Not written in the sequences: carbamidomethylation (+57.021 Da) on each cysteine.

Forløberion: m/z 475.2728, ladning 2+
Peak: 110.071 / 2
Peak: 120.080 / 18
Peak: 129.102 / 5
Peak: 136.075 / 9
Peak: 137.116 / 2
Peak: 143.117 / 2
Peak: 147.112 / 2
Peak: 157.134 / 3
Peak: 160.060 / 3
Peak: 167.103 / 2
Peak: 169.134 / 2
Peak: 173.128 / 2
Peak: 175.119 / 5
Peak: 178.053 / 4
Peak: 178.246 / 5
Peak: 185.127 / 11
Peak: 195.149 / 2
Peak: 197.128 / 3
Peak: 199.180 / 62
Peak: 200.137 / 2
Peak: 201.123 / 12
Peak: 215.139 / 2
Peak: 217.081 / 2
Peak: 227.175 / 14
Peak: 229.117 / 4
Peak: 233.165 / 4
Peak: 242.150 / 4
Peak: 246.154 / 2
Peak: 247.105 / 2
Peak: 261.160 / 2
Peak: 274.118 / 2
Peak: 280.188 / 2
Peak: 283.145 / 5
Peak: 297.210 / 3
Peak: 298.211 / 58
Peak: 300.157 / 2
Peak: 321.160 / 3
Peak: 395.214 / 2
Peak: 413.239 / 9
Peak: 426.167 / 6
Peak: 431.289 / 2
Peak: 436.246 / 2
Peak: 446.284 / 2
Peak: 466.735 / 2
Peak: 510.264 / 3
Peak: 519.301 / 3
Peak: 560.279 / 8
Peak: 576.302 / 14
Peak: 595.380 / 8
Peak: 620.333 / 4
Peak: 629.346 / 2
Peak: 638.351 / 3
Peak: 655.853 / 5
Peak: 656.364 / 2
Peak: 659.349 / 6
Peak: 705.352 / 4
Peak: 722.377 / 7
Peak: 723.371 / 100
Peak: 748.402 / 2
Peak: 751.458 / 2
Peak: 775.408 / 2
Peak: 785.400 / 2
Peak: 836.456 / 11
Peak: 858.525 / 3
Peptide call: LIFYDLR(+10.01)
Conf.: low
Alternative assignments: LLFYDIR(+10.01) [low]
Leucine and isoleucine cannot be told apart here.
Marked peaks, taking the likeliest candidate:
- y(5), 723.371
- a(2), 199.180
- y(2), 298.211
- F immonium, 120.080
- b(2), 227.175
- y(4), 576.302
- internal DL-CO, 201.123
- y(6), 836.456
- y(1), 185.127
- Y immonium, 136.075
- y(3), 413.239
- internal FYD, 426.167
- internal DL, 229.117
- internal IF-CO, 233.165
- b(4)-H2O, 519.301
- internal IF, 261.160

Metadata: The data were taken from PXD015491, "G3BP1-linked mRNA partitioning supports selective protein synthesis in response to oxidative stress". Sample source (organism): Homo sapiens. Experimental condition: strain: PC-3; material: cells; extract: streptavidin pull-down of APEX-biotinylated proteins; silac mix: light empty-vector APEX control and heavy APEX-G3BP1. Protease: trypsin. Measured on Orbitrap Fusion Lumos (HCD).